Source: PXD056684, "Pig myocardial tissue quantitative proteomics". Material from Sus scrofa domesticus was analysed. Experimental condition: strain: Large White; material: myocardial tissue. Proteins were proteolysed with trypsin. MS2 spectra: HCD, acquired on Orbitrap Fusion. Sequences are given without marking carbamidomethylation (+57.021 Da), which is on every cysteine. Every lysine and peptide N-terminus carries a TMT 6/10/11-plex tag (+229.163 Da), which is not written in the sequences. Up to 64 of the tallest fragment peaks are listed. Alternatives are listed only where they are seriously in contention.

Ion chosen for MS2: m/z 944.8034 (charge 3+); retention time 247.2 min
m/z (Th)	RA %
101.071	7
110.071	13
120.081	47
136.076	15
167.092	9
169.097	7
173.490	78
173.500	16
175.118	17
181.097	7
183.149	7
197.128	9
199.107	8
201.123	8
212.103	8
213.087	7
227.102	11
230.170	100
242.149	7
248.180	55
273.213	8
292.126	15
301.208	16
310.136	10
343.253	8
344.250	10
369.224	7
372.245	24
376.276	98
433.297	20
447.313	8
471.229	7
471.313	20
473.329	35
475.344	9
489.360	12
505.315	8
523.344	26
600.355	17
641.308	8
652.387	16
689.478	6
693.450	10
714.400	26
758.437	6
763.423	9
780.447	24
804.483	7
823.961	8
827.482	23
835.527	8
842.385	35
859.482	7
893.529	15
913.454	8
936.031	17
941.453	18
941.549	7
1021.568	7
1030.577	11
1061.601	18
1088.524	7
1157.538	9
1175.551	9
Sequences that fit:
  ADGAN[Ammonia-loss]SNVFSMFEQTQIQEFK	0.65
  ADGANSN[Ammonia-loss]VFSMFEQTQIQEFK	0.05
The fragments leave the site open.
Fragment assignments (best match): 230.170 -> tag ion, 376.276 -> y1, 120.081 -> imm. F, 842.385 -> b7, 523.344 -> y2, 780.447 -> y4, 941.453 -> b8, 301.208 -> b1, 652.387 -> y3, 893.529 -> y5, 763.423 -> y4-NH3, 1157.538 -> b10-H2O, 1175.551 -> b10, 273.213 -> a1, 913.454 -> a8, 641.308 -> b5, 1088.524 -> b9, 101.071 -> imm. Q